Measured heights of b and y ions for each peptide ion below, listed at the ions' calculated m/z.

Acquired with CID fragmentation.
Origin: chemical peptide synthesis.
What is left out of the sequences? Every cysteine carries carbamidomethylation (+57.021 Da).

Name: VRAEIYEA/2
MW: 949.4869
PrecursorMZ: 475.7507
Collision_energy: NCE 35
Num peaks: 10
219.098 5 y2
366.706 4 b6++
382.161 9 y3
431.227 100 b7++
456.257 2 b4
495.245 1 y4
569.341 14 b5
695.325 1 y6
732.404 21 b6
861.446 11 b7

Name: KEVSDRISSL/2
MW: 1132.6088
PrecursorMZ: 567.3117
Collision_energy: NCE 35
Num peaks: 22
219.134 4 y2
258.145 4 b2
288.179 1 y5++
306.166 2 y3
357.213 5 b3
358.190 3 b6++
414.732 4 b7++
438.743 2 y8++
444.245 5 b4
458.248 9 b8++
501.764 19 b9++
503.264 1 y9++
559.272 100 b5
575.351 14 y5
690.378 8 y6
715.373 3 b6
777.410 27 y7
828.457 7 b7
876.479 64 y8
915.489 3 b8
1002.521 2 b9
1005.521 51 y9

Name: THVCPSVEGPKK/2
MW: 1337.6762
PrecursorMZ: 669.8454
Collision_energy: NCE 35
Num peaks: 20
239.114 45 b2
275.208 1 y2
338.182 44 b3
372.261 2 y3
429.282 18 y4
498.213 27 b4
550.792 9 y10++
558.325 8 y5
595.266 1 b5
596.793 5 b11++
619.322 26 y11++
657.393 2 y6
744.425 4 y7
781.366 7 b7
841.478 70 y8
910.409 22 b8
967.430 8 b9
1001.508 92 y9
1100.577 100 y10
1192.578 9 b11

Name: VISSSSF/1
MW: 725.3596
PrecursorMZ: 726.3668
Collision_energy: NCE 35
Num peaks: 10
213.160 5 b2
253.118 10 y2
300.192 12 b3
340.150 10 y3
387.224 17 b4
427.182 17 y4
474.256 45 b5
514.214 100 y5
561.288 74 b6
627.298 5 y6

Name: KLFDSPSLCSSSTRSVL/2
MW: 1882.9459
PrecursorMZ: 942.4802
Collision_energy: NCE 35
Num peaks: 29
389.255 4 b3
504.282 41 b4
524.760 7 b9++
555.285 4 y10++
575.351 7 y5
591.314 11 b5
647.327 7 y12++
662.383 7 y6
690.843 7 y13++
705.832 4 b13++
748.357 19 y14++
749.415 19 y7
775.398 11 b7
783.883 7 b14++
821.891 4 y15++
827.399 19 b15++
836.447 19 y8
876.933 63 b16++
878.433 96 y16++
888.483 15 b8
996.478 22 y9
1048.513 7 b9
1109.562 11 y10
1196.594 7 y11
1293.647 70 y12
1309.609 4 b12
1380.679 100 y13
1495.706 15 y14
1642.774 15 y15